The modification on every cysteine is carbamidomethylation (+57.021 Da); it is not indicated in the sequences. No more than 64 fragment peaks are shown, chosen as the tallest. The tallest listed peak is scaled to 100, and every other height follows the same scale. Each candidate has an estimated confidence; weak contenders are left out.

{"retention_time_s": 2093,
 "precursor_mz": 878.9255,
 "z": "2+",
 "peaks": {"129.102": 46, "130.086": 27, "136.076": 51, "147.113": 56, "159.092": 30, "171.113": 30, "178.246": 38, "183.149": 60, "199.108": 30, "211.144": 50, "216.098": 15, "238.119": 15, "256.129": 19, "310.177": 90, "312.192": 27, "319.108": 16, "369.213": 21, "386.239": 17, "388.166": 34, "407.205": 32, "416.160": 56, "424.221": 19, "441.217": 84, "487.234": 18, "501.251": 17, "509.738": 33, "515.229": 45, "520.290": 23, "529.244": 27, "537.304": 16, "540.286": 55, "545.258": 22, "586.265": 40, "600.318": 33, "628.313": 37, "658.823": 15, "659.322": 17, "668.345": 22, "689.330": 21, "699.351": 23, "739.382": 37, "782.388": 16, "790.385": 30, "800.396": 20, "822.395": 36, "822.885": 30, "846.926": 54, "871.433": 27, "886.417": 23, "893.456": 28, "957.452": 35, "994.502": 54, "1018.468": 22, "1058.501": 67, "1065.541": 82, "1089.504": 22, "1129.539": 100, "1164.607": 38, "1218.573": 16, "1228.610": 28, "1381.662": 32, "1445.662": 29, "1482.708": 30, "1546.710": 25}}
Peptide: LPTGCVATAM[Oxidation]AQVMYK
Certainty: 80%
Also possible: PLTGCVATAM[Oxidation]AQVMYK (15%)
The order of two neighbouring residues is in doubt.
Measured neutral mass: 1755.836 Da
Labelled peaks (first sequence):
147.113,y1
310.177,y2
441.217,y3
540.286,y4
668.345,y5
739.382,y6
886.417,y7
957.452,y8
1058.501,y9
1129.539,y10
1228.610,y11
1445.662,y13
1546.710,y14
211.144,b2
312.192,b3
369.213,b4
529.244,b5
628.313,b6
699.351,b7
800.396,b8
871.433,b9
1018.468,b10
1089.504,b11
129.102,y1-H2O
130.086,y1-NH3
893.456,y8-CH4SO
994.502,y9-CH4SO
1065.541,y10-CH4SO
1164.607,y11-CH4SO
1381.662,y13-CH4SO
1482.708,y14-CH4SO
782.388,b8-H2O
183.149,a2
501.251,a5
600.318,a6
846.926,p-CH4SO++
171.113,internal-VA
199.108,internal-PT
238.119,internal-PTG-H2O
256.129,internal-PTG
319.108,internal-TGC
388.166,internal-GCVA
416.160,internal-PTGC
515.229,internal-PTGCV
586.265,internal-PTGCVA
136.076,immonium Y

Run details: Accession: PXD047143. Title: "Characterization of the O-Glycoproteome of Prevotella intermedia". In terms of species, the sample is from Prevotella intermedia ATCC 25611 = DSM 20706. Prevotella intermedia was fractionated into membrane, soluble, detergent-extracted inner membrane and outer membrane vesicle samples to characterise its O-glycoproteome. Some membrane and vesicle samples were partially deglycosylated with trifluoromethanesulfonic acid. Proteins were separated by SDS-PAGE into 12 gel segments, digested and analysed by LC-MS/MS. Sample conditions: strain: ATCC 25611. The peptides result from digestion with trypsin. The measurements were made on Orbitrap Fusion Lumos.